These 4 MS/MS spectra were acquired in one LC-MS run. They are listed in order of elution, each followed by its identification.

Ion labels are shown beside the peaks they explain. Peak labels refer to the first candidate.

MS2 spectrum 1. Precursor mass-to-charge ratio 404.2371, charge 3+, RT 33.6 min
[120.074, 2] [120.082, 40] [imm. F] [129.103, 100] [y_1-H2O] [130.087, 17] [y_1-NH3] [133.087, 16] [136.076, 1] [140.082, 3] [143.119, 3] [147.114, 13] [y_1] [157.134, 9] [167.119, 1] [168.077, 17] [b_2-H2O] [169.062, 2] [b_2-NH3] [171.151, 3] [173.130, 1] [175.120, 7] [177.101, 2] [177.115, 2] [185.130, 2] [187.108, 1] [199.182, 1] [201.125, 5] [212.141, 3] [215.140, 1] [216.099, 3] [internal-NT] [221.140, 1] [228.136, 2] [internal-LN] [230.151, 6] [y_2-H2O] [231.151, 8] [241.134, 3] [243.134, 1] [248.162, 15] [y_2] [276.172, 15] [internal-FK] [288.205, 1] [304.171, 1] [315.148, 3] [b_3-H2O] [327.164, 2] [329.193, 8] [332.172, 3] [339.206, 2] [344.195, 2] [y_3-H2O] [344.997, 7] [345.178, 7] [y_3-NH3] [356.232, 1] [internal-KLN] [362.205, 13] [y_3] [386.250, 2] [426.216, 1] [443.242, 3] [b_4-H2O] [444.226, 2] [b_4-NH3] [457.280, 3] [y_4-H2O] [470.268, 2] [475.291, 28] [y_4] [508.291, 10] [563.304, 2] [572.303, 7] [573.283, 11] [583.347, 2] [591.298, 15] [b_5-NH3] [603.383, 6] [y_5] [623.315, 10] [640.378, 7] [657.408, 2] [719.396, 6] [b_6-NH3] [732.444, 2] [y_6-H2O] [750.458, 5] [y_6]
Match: QGFKFKLNTK, high, 99%
Residues the ladder does not order: Q1-K4

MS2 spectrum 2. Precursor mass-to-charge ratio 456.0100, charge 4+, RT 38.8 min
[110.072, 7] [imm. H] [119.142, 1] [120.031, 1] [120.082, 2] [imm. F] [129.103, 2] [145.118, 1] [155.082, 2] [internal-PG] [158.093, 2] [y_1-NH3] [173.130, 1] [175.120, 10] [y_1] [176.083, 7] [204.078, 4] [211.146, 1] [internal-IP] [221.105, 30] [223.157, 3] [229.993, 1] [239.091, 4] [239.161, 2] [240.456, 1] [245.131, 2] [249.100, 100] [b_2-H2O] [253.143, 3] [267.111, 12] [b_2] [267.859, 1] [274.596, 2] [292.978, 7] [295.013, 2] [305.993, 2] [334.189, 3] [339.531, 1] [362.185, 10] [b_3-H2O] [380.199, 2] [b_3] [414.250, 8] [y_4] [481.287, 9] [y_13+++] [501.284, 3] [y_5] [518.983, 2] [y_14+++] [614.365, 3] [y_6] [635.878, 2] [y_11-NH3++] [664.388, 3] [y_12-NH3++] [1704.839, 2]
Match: EHIPGTLRFRLSPAAR, fairly high, 90%
Residues the ladder does not order: E1-H2, P4-R10, P13-A15

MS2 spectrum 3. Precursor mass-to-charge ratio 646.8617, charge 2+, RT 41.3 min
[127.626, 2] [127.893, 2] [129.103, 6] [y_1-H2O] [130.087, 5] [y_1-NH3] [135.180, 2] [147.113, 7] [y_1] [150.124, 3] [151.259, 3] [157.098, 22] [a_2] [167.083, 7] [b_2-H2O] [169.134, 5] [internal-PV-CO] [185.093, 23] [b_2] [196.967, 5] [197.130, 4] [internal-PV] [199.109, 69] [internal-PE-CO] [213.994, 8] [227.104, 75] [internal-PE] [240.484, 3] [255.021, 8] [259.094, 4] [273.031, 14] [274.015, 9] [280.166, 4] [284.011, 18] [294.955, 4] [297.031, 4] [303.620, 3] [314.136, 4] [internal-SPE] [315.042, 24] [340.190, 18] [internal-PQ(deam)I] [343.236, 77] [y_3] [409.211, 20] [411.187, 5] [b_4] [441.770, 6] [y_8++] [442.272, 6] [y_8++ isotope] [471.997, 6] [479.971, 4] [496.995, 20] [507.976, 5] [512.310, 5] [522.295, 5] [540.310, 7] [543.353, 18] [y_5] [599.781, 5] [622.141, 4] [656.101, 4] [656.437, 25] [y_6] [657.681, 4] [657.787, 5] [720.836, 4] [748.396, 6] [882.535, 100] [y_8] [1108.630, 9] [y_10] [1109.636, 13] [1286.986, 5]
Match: PSPEPQ(deam)ISIPVK, high, 99%
Residues the ladder does not order: P1-S2, P3-E4, P5-Q6, S8-I9, P10-V11

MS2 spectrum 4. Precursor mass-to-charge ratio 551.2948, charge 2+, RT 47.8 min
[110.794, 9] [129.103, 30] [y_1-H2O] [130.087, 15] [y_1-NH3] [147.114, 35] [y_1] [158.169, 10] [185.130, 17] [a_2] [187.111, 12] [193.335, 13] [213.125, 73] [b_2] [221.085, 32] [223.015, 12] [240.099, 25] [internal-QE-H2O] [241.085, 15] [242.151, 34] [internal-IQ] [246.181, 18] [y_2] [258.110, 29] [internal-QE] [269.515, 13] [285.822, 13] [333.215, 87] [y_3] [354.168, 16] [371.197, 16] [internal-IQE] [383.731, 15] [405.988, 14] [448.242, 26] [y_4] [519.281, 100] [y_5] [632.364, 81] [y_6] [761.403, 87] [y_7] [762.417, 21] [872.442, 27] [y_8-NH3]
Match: (ac)-GIQEIADSVK, high, 99%
Residues the ladder does not order: G1-I2

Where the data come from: The analysed material came from Homo sapiens. The sample was digested using trypsin. Fragmentation = HCD.